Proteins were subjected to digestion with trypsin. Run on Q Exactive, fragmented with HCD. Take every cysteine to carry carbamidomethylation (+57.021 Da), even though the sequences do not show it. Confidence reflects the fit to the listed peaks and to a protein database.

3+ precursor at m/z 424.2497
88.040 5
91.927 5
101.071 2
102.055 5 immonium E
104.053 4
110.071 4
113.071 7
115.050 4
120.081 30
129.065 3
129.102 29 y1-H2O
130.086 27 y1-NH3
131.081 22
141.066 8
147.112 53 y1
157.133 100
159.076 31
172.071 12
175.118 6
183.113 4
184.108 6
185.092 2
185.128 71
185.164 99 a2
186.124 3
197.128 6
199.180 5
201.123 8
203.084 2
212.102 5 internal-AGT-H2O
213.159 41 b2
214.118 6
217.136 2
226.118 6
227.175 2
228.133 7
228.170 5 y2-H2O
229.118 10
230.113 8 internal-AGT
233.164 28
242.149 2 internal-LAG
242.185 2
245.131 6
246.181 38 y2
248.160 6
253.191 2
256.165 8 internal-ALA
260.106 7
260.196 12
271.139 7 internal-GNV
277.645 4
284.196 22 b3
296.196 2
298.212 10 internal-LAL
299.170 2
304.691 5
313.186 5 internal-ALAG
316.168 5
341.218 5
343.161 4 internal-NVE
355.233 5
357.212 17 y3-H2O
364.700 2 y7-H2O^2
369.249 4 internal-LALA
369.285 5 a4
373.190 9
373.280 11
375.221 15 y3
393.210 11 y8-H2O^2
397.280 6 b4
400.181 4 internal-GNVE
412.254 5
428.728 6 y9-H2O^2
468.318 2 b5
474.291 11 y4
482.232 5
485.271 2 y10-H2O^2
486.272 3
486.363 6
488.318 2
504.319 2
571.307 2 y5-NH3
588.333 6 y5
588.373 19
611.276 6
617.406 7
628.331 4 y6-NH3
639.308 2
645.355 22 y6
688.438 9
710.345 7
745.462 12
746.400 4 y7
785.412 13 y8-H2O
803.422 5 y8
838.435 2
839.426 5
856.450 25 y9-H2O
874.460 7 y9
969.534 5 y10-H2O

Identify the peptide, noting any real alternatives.
VLALAGTGNVEVK (confidence 99%)

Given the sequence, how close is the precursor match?
Calculation gives m/z 424.2504, hence an error of -1.6 ppm.

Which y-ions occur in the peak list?
y1, y2, y3, y4, y5, y6, y7, y8 and y9.

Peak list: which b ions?
b2, b3, b4 and b5.

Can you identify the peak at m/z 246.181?
The ion observed at m/z 246.181 is y2. It represents the last 2 residues (VK), charge 1+.